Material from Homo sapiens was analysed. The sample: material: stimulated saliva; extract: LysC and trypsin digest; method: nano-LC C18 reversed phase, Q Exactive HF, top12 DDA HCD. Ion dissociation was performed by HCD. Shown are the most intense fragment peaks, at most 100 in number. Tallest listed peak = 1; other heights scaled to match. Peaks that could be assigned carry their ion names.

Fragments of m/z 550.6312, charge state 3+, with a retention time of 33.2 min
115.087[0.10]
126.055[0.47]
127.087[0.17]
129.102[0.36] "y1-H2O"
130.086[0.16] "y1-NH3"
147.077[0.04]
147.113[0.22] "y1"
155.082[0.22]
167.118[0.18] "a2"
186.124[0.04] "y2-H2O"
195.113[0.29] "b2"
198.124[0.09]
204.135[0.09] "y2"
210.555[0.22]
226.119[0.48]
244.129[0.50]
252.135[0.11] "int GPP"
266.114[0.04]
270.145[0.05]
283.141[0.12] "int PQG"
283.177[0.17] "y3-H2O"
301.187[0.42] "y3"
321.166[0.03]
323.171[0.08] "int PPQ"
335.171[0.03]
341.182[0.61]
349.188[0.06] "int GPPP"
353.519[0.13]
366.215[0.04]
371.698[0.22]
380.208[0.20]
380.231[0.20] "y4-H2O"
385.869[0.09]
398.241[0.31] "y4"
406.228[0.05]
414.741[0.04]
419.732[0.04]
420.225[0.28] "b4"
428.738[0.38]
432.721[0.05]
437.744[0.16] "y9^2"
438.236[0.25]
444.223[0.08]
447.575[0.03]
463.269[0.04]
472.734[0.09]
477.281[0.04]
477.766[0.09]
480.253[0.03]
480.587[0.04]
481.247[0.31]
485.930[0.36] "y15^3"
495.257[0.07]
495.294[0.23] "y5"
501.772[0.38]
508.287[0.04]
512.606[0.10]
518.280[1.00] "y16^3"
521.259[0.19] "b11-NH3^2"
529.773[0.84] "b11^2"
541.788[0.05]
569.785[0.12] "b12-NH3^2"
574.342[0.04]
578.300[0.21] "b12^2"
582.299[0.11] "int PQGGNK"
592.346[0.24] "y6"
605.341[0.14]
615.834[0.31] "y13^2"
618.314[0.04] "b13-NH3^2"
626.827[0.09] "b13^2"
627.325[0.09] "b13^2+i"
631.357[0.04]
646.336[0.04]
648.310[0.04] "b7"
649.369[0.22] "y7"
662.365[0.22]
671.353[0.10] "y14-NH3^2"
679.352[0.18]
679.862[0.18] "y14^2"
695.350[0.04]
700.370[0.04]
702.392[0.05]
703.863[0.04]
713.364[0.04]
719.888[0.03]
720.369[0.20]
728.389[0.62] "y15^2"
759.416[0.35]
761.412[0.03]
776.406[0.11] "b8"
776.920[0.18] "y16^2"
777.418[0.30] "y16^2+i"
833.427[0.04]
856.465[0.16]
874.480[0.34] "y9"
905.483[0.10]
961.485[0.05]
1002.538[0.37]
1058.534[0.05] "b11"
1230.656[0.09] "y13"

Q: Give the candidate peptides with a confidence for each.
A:
* PPPQGGNKPQGPPPPGK [firm, 99%]